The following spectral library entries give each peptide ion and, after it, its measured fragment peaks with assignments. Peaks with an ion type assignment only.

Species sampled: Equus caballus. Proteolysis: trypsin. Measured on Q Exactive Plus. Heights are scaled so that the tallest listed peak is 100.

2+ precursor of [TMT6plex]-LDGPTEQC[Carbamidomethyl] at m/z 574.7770
101.071 10 immonium Q
102.055 13 immonium E
133.043 10 immonium C(cam)
179.048 21 y1+
230.170 100 whole tag
289.096 9 y2-H2O+
290.079 12 y2-NH3+
315.259 13 a1+
343.254 21 b1+
458.280 16 b2+
515.302 15 b3+
695.390 5 b5-H2O+
713.402 5 b5+
842.450 6 b6+
Est. probability: 0.99

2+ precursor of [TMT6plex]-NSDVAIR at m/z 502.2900
112.087 6 immonium R-NH3
158.092 10 y1-NH3+
175.119 51 y1+
230.170 100 whole tag
271.175 8 y2-NH3+
316.221 4 a1+
342.217 4 y3-NH3+
344.213 11 b1+
458.308 27 y4+
546.270 38 b3+
645.339 18 b4+
716.376 23 b5+
Est. probability: 0.95

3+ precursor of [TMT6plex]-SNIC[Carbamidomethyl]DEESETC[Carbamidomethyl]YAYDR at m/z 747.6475
102.055 24 immonium E
133.043 32 immonium C(cam)
136.075 17 immonium Y
158.092 5 y1-NH3+
175.119 30 y1+
230.170 100 whole tag
290.145 6 y2+
317.203 14 b1+
431.245 28 b2+
453.210 11 y3+
516.335 11 a3+
524.246 13 y4+
544.329 25 b3+
687.307 14 y5+
704.359 15 b4+
847.339 11 y6+
1164.468 11 y9+
Est. probability: 0.99

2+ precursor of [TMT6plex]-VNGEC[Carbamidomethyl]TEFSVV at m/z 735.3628
102.055 38 immonium E
120.081 100 immonium F
133.043 19 immonium C(cam)
217.154 11 y2+
230.170 87 whole tag
301.245 7 a1+
329.238 15 b1+
443.278 13 b2+
500.300 16 b3+
601.350 9 a4+
629.344 39 b4+
663.328 6 y6-H2O+
789.375 27 b5+
862.432 7 a6+
872.406 12 b6-H2O+
890.423 21 b6+
991.468 9 a7+
1019.465 42 b7+
1166.533 6 b8+
1235.555 17 b9-H2O+
Est. probability: 0.99